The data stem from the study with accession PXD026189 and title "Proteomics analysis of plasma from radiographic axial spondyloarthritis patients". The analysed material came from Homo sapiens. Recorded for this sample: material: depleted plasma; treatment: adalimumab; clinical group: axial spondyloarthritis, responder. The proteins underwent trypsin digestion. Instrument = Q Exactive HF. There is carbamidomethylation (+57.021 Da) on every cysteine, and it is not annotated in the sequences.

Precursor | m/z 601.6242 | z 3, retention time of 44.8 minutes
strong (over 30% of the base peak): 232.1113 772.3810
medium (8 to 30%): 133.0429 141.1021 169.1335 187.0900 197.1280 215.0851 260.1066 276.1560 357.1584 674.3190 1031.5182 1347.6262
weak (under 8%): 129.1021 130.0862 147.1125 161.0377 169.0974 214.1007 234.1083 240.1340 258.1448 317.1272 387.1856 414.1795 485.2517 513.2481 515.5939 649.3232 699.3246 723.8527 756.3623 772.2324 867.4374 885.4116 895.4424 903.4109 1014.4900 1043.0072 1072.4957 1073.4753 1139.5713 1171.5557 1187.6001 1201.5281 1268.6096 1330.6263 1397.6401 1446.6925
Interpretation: CVPVCGVPREPFEEK
Confidence: 0.99
Alternatives: none
Mods: only the fixed ones
Elemental formula: C78H123N21O24S2
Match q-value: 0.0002
Precursor neutral mass: 1801.851 Da
Order taken from the database: C1-V2, G6-V7, P8-R9, P11-E13
Explained peaks:
129.1021	y1-H2O
130.0862	y1-NH3
133.0429	a1
147.1125	y1
169.1335	int VP-CO
197.1280	int VP
232.1113	a2
258.1448	y2-H2O
260.1066	b2
276.1560	y2
317.1272	int VCG
357.1584	b3
387.1856	y3-H2O
414.1795	int PVCG
513.2481	b9++
649.3232	y5
674.3190	y11++
723.8527	y12++
756.3623	int PREPFE
772.3810	y13++
1014.4900	y8-NH3
1031.5182	y8
1187.6001	y10
1330.6263	y11-NH3
1347.6262	y11
1446.6925	y12